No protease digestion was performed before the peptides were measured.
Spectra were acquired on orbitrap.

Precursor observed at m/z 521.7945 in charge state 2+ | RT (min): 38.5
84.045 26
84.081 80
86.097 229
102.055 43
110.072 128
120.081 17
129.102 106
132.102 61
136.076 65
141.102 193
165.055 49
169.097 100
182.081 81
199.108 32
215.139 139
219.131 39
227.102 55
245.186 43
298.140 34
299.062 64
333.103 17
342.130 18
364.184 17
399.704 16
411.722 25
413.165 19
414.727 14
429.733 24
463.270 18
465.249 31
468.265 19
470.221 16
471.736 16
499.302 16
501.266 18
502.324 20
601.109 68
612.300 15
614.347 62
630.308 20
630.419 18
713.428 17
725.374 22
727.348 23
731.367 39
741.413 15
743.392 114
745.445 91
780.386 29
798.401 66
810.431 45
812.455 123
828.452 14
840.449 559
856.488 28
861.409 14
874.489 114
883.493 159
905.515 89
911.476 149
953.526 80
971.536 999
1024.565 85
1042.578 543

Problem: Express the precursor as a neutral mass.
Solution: 1041.574 Da, which is the difference m/z − 1.00728 multiplied by 2.

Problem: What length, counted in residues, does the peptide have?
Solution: 9 amino acid residues.

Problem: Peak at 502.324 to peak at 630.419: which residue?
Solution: Here the gap is 128.095, a match for lysine (K) with its residue mass of 128.095.

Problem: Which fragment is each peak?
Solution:
y1	132.102
y2	245.186
y4	502.324
y5	630.419
y6	745.445
y7	874.489
y8	971.536
b2	169.097
b3	298.140
b4	413.165
b7	798.401
b7++	399.704
b8	911.476
y7-H2O	856.488
y8-H2O	953.526
b7-H2O	780.386
a2	141.102
a8	883.493
p	1042.578
internal PE-CO	199.108
internal PE	227.102
internal PED	342.130
internal PEDK	470.221
internal EDKK	501.266
immonium E-H2O	84.045
immonium K-NH3	84.081
immonium L/I	86.097
immonium E	102.055

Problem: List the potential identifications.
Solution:
  APEDKKEIL	99%